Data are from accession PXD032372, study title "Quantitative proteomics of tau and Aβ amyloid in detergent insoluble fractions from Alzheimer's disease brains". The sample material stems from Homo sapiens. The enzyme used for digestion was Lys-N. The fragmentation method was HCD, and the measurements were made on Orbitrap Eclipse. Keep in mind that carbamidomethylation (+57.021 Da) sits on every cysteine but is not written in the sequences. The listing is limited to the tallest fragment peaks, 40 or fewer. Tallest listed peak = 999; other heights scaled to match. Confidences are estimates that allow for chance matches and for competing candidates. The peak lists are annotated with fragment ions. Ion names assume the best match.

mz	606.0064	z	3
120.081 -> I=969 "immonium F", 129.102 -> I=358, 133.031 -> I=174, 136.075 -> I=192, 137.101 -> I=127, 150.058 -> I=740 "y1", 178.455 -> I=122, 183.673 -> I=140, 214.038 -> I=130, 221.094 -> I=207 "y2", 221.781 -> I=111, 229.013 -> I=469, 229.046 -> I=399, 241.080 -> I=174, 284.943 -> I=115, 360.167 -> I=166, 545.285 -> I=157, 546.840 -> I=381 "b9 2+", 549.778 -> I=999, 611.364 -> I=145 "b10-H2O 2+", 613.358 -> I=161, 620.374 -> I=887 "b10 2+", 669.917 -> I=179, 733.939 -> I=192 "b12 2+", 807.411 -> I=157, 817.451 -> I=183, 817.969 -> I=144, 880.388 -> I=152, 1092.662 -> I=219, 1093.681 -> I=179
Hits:
- KRLPLEILEFVQEAM (90%)
Molecular formula: C83H138N20O23S; Monoisotopic mass: 1814.9964 Da; Bonds covered: 5 of 14; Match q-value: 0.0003; Protein's organism: Homo sapiens; Order not shown by the fragments: K1-E9, V11-Q12